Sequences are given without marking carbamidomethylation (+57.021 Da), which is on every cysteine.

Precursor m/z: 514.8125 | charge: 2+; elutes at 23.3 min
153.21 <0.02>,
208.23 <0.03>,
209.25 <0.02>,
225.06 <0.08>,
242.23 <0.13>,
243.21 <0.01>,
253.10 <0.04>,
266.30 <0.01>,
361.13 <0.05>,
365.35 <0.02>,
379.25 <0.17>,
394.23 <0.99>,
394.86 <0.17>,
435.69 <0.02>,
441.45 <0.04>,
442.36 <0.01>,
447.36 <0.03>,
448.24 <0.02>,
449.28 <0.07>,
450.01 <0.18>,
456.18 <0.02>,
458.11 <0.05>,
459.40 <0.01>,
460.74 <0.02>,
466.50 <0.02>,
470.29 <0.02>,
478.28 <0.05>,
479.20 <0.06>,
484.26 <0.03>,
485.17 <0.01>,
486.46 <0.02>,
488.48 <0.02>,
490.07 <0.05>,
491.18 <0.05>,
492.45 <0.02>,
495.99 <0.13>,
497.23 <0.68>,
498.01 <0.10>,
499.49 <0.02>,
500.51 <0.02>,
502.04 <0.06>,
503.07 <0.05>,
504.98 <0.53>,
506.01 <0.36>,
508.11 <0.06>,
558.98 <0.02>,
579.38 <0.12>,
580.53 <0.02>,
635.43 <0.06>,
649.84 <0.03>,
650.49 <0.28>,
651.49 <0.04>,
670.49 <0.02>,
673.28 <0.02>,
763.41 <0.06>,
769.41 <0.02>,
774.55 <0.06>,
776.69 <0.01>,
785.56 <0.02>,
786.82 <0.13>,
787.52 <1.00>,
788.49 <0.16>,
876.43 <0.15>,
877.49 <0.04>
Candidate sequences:
- LQHAAELIK(+6)	99%
Modifications: a heavy SILAC label on K9
Elemental formula: C40[13C]6H79N13O13
Calculated mass: 1027.6122 Da
Mass error: -1.7 ppm
Intensity explained: 48%
Bond coverage: 5 of 8
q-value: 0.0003
Source protein: Programmed cell death 6-interacting protein (Pdcd6ip, Q9WU78)
Position in protein: 277-285
Species: Mus musculus
Precursor neutral mass: 1027.610 Da
Order taken from the database: L1-Q2, A5-L7
Fragment ions:
787.52,y7
394.23,y7^2+
650.49,y6
379.25,b3 or y3
788.49,y7 M+1
876.43,b8
242.23,b2
579.38,y5
225.06,b2-NH3
763.41,b7
361.13,b3-H2O
877.49,b8 M+1
651.49,y6 M+1
580.53,y5 M+1

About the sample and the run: organism=Mus musculus. Sample details: strain: TtT/GF; material: cultured cells; silac mix: vehicle (light) and SB431542 TGFβ receptor I inhibitor (heavy); fraction: fraction 15. The peptides come from proteins digested with trypsin. The mass spectrometer was LTQ Orbitrap. MS2 resolution: low (0.5 m/z tolerance).